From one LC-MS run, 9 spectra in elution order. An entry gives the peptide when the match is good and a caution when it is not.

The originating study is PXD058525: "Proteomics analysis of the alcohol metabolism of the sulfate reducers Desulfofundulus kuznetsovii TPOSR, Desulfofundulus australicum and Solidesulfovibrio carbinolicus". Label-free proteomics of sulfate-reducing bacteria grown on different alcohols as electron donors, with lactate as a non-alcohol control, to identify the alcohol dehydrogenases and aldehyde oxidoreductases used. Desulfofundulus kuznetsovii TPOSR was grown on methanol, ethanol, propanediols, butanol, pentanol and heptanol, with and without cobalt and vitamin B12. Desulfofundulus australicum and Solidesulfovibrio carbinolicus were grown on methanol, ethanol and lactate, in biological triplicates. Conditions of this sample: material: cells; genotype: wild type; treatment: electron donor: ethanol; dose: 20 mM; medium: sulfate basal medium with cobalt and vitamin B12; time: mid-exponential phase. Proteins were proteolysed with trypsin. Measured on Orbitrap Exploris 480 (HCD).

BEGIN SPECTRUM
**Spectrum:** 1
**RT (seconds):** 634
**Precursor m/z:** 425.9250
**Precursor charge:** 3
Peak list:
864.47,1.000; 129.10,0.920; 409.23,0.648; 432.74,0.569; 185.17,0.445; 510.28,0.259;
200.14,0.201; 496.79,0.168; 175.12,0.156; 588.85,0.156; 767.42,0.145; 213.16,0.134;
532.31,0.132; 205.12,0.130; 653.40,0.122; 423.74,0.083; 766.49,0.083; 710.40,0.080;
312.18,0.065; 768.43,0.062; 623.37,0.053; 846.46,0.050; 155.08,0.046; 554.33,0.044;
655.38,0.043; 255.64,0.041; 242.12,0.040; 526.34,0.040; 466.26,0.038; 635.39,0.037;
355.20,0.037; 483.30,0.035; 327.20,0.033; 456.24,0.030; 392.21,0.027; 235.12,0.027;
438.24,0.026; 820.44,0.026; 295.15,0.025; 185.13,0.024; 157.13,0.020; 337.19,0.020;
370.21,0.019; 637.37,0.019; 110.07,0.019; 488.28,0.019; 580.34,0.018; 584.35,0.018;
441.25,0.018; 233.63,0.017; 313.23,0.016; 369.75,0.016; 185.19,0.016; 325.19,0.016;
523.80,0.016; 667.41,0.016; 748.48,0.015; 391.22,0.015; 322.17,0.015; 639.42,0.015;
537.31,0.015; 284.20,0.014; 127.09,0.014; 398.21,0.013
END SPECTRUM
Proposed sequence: VLAKPGSITPHR
Certainty: 0.99
Other contenders: nothing close
Identified fragments: 864.47 (y8) | 409.23 (y3) | 432.74 (y8++) | 185.17 (a2) | 510.28 (y4) | 200.14 (internal AK) | 496.79 (y9++) | 175.12 (y1) | 588.85 (y11++) | 767.42 (y7) | 213.16 (b2) | 532.31 (y10++) | 205.12 (y3++) | 653.40 (b7) | 423.74 (y8-H2O++) | 766.49 (b8) | 710.40 (y6) | 312.18 (y2) | 623.37 (y5) | 846.46 (y8-H2O) | 155.08 (internal PG) | 255.64 (y4++) | 242.12 (internal PGS) | 635.39 (b7-H2O) | 355.20 (internal PGSI) | 327.20 (b7++) | 456.24 (internal PGSIT) | 392.21 (y3-NH3) | 235.12 (internal PH) | 295.15 (y2-NH3) | 185.13 (internal LA) | 157.13 (internal LA-CO) | 370.21 (internal KPGS) | 110.07 (H immonium) | 488.28 (y9-NH3++) | 313.23 (internal LAK) | 748.48 (b8-H2O) | 391.22 (y3-H2O) | 284.20 (b3) | 127.09 (internal PG-CO)

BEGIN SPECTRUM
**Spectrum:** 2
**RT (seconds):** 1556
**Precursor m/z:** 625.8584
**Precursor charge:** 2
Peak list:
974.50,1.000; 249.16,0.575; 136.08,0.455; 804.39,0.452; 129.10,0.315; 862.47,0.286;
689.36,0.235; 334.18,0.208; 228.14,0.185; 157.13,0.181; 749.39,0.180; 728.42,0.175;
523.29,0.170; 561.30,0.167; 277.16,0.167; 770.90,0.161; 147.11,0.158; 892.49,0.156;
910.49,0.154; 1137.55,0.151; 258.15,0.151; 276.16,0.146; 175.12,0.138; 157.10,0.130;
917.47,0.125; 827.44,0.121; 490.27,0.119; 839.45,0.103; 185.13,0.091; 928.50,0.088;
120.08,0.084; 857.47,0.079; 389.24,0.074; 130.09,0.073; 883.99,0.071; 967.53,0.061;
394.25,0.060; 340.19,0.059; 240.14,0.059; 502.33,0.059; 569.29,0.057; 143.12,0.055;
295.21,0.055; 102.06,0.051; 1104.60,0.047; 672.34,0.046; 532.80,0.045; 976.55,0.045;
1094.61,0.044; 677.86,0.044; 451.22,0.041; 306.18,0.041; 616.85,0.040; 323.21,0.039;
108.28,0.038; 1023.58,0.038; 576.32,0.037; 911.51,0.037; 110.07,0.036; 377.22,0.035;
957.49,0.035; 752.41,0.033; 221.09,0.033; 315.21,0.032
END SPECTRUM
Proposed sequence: no peptide assigned

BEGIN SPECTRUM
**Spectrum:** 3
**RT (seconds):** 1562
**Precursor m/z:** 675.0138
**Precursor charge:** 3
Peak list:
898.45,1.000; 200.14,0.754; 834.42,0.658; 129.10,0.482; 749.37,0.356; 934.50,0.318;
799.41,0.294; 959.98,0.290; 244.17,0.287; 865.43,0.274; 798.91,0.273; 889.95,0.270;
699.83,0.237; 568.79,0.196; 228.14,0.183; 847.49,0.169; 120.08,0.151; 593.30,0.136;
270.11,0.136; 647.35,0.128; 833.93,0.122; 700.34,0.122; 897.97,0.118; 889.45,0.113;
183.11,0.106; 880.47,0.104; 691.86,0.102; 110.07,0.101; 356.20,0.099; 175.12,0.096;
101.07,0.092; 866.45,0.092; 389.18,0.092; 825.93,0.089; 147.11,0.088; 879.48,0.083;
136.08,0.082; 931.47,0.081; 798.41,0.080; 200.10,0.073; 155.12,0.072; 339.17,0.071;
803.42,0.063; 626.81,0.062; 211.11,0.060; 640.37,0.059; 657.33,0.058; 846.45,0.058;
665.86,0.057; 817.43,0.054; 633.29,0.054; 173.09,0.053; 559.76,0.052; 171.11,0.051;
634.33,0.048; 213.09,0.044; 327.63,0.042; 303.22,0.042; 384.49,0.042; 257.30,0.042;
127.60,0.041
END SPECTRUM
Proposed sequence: NIQAVVFDRN[Deamidated]GYIYHGR
Certainty: 0.95
Other contenders: nothing close
Identified fragments: 898.45 (y15++) | 200.14 (a2) | 834.42 (y14++) | 749.37 (y12++) | 799.41 (y13++ isotope) | 798.91 (y13++) | 568.79 (y9++) | 228.14 (b2) | 120.08 (F immonium) | 889.45 (y15-H2O++) | 110.07 (H immonium) | 356.20 (b3) | 175.12 (y1) | 101.07 (Q immonium) | 136.08 (Y immonium) | 200.10 (internal QA) | 339.17 (b3-NH3) | 211.11 (b2-NH3) | 171.11 (internal AV)

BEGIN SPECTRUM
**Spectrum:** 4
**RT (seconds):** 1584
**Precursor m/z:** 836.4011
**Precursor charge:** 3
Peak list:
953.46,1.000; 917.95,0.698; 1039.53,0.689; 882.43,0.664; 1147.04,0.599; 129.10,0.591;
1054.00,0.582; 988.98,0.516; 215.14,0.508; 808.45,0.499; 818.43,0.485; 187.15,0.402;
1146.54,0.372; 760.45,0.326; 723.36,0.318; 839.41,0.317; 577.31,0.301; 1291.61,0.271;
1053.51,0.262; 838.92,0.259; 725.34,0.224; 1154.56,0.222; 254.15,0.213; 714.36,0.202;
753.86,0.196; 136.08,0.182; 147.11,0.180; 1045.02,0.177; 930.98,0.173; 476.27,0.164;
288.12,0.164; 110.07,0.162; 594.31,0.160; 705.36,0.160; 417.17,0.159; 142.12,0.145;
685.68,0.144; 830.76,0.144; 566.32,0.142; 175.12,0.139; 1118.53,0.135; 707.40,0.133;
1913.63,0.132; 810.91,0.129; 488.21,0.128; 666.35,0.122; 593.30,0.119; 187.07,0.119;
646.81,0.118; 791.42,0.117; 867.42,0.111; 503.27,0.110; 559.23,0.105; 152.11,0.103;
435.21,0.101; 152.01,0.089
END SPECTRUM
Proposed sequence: LTGEEAAASGLGSAHDPVEYAAYAR with an M+1 precursor
Certainty: 0.90
Other contenders: nothing close
Identified fragments: 953.46 (y19++) | 917.95 (y18++) | 1039.53 (y9) | 882.43 (y17++) | 1147.04 (y23++ isotope) | 988.98 (y20++) | 215.14 (b2) | 187.15 (a2) | 1146.54 (y23++) | 839.41 (y16++ isotope) | 1291.61 (y11) | 1053.51 (y21++) | 838.92 (y16++) | 725.34 (y13++) | 1154.56 (y10) | 254.15 (b3-H2O) | 714.36 (y6) | 753.86 (y14++) | 136.08 (Y immonium) | 288.12 (internal TGE) | 110.07 (H immonium) | 417.17 (internal TGEE) | 175.12 (y1) | 187.07 (internal GE)

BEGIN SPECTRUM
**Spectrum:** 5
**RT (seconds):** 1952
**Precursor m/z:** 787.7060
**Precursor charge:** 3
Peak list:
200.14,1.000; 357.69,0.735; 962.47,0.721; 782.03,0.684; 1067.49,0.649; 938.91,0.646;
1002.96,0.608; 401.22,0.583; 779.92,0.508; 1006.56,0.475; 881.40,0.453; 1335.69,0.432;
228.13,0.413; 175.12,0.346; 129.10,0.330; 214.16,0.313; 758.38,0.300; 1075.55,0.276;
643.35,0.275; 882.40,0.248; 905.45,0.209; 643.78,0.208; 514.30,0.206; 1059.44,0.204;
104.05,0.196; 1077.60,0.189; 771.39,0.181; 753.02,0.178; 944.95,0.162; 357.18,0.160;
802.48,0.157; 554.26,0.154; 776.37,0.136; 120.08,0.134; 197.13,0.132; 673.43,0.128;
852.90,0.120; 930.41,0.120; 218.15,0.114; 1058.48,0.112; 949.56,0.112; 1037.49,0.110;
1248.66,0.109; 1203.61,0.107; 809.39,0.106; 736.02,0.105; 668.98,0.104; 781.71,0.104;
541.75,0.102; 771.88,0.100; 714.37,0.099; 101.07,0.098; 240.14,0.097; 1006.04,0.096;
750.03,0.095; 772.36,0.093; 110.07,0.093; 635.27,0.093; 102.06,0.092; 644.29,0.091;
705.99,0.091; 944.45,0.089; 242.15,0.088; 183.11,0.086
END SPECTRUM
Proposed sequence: unknown

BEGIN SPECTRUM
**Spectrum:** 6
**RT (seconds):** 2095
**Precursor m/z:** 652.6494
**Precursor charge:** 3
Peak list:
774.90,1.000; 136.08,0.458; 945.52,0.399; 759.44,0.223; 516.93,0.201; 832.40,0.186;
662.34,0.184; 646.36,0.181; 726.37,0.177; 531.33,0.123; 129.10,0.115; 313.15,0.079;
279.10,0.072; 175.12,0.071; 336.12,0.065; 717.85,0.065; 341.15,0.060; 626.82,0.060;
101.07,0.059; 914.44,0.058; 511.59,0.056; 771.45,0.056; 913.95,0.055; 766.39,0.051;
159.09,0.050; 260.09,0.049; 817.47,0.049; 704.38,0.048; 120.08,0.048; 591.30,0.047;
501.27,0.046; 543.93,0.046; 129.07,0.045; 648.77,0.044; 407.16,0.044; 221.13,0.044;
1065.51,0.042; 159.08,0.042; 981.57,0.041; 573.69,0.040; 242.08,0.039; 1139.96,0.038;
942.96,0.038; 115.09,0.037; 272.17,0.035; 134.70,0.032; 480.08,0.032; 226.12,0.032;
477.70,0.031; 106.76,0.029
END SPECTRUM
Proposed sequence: AGYDPQAAVTFWEGMRR with an M+1 precursor
Certainty: 0.99
Other contenders: nothing close
Identified fragments: 774.90 (y13++) | 136.08 (Y immonium) | 662.34 (y11++) | 726.37 (y12++) | 279.10 (internal YD) | 175.12 (y1) | 336.12 (internal GYD) | 717.85 (y12-NH3++) | 341.15 (internal DPQ) | 626.82 (y10++) | 101.07 (a2) | 913.95 (y15++) | 766.39 (y13-NH3++) | 159.09 (W immonium) | 120.08 (F immonium) | 591.30 (y9++) | 129.07 (b2) | 407.16 (b4) | 1065.51 (y8-NH3) | 226.12 (internal PQ)

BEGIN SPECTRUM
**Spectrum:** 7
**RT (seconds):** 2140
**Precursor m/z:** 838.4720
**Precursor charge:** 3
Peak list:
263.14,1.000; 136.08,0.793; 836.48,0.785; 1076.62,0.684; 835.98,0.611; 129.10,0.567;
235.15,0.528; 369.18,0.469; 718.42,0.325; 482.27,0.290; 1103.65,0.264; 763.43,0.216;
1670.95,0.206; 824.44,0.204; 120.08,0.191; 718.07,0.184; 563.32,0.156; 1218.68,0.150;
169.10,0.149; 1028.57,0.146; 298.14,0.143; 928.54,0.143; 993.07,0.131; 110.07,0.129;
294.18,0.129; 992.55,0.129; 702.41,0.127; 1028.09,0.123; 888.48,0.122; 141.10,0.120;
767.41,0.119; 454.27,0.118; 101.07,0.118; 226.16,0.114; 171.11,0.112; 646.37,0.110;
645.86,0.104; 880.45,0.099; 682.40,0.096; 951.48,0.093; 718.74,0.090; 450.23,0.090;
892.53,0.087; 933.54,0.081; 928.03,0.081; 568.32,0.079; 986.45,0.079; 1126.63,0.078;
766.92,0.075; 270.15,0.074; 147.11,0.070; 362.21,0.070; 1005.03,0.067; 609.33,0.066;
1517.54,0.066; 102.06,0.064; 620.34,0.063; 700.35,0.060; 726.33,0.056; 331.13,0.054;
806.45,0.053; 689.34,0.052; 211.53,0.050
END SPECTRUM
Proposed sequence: VYVPAEAIPKVQN[Deamidated]GLGISILSTSR
Certainty: 0.99
Other contenders: nothing close
Identified fragments: 263.14 (b2) | 136.08 (Y immonium) | 836.48 (y16++ isotope) | 1076.62 (y21++) | 835.98 (y16++) | 235.15 (a2) | 369.18 (internal PAEA) | 482.27 (internal PAEAI) | 1103.65 (y11) | 763.43 (y7) | 1670.95 (y16) | 718.07 (y21+++) | 563.32 (y5) | 1218.68 (y12) | 169.10 (internal PA) | 298.14 (internal PAE) | 992.55 (y19++) | 1028.09 (y20++) | 141.10 (internal PA-CO) | 101.07 (Q immonium) | 226.16 (internal PK) | 171.11 (internal GL) | 450.23 (y4) | 892.53 (y17++) | 933.54 (y9) | 928.03 (y18++) | 1126.63 (b22++) | 362.21 (b3) | 102.06 (E immonium)

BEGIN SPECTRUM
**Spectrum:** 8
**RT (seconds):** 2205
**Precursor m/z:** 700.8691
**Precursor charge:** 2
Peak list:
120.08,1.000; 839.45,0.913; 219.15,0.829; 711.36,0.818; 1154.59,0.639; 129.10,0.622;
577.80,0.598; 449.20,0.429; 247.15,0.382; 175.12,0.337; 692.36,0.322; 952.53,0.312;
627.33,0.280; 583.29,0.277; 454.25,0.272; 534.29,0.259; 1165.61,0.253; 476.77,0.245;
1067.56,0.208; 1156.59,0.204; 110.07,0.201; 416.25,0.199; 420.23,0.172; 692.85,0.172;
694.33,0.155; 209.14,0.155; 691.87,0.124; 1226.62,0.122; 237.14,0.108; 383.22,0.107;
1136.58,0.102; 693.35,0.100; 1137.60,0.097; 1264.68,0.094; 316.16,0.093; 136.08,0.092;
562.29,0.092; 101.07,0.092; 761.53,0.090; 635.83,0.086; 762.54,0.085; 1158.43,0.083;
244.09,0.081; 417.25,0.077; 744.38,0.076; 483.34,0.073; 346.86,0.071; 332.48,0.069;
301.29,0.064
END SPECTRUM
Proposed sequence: FVSDIKQEAAHR
Certainty: 0.99
Other contenders: nothing close
Identified fragments: 120.08 (F immonium) | 839.45 (y7) | 219.15 (a2) | 711.36 (y6) | 1154.59 (y10) | 577.80 (y10++) | 449.20 (b4) | 247.15 (b2) | 175.12 (y1) | 692.36 (p-NH3++) | 952.53 (y8) | 627.33 (y11++) | 583.29 (y5) | 454.25 (y4) | 534.29 (y9++) | 476.77 (y8++) | 1067.56 (y9) | 110.07 (H immonium) | 420.23 (y7++) | 694.33 (y6-NH3) | 691.87 (p-H2O++) | 1226.62 (b11) | 383.22 (y3) | 1136.58 (y10-H2O) | 693.35 (y6-H2O) | 562.29 (b5) | 101.07 (Q immonium)

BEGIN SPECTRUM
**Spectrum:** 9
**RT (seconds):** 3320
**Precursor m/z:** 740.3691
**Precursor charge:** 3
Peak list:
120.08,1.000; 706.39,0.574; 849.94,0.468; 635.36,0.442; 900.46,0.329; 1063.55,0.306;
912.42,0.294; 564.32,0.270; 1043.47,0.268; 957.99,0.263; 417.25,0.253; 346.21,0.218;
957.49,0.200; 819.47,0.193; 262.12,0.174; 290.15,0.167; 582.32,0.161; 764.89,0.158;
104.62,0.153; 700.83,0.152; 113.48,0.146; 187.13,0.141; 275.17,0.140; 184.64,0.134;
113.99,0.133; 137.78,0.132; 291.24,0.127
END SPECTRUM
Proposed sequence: none found